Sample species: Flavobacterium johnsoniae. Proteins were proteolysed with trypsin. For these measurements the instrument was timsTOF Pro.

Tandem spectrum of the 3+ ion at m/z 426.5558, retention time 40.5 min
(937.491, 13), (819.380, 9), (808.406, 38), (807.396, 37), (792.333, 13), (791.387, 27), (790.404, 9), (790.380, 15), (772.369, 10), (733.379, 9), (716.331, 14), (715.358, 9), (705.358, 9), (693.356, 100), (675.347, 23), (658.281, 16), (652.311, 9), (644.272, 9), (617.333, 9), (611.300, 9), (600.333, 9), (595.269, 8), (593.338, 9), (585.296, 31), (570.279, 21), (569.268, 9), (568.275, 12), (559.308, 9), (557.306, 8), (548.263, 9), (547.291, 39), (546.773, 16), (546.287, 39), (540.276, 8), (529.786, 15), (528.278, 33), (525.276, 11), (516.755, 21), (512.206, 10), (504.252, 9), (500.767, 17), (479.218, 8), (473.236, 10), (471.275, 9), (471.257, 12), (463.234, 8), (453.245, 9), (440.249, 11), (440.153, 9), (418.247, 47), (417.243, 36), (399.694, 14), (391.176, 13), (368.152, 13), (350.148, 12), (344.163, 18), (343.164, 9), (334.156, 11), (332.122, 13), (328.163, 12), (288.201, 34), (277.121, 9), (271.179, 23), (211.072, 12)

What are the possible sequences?
DLNKNFEELR, 99%

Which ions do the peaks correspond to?
ion	m/z
y2-NH3	271.179
y2	288.201
b3	343.164
y3	417.243
b4-H2O	453.245
b4	471.257
internal-NKNF	504.252
y8-NH3²⁺	516.755
y8²⁺	525.276
y4-H2O	528.278
y4	546.287
a5	557.306
b5-NH3	568.275
b5	585.296
y5-H2O	675.347
y5	693.356
y6-NH3	790.380
y6	807.396
y6 13C	808.406

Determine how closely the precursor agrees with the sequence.
Computed m/z 426.5543, giving +3.4 ppm error.

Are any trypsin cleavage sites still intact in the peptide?
1, after K4.